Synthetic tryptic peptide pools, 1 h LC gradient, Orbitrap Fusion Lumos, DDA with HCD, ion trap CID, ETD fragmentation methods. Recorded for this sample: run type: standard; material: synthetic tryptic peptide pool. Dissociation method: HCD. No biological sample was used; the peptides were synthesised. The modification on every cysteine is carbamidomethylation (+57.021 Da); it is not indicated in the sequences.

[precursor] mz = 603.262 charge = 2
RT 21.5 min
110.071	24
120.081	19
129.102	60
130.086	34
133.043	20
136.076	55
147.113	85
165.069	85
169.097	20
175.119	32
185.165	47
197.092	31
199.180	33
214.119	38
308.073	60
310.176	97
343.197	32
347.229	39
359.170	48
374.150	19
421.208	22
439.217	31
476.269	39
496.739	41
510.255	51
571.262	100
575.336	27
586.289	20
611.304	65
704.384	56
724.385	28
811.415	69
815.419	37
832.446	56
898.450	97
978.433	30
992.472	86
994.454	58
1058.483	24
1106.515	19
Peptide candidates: {"M[Oxidation]CSSLTAEYK": "99%"}
Formula: C49H80N12O19S2; Monoisotopic mass: 1204.5104 Da; Share of listed intensity explained: 49%; Bond coverage: 9 of 9; Order not fixed by the main ion series: none
Peak assignments: 129.102 y1-H2O | 130.086 y1-NH3 | 133.043 Imm-C(cam) | 136.076 Imm-Y | 147.113 y1 | 308.073 b2 | 310.176 y2 | 421.208 y3-H2O | 439.217 y3 | 510.255 y4 | 571.262 parent-CH4SO^2 | 611.304 y5 | 724.385 y6 | 811.415 y7 | 898.450 y8 | 1058.483 y9
Probably mixed in: VNCQEVESLK, charge 2, m/z 603.30; its peaks: 214.119 b2 | 347.229 y3 | 374.150 b3 | 476.269 y4 | 575.336 y5 | 704.384 y6 | 832.446 y7 | 992.472 y8 | 1106.515 y9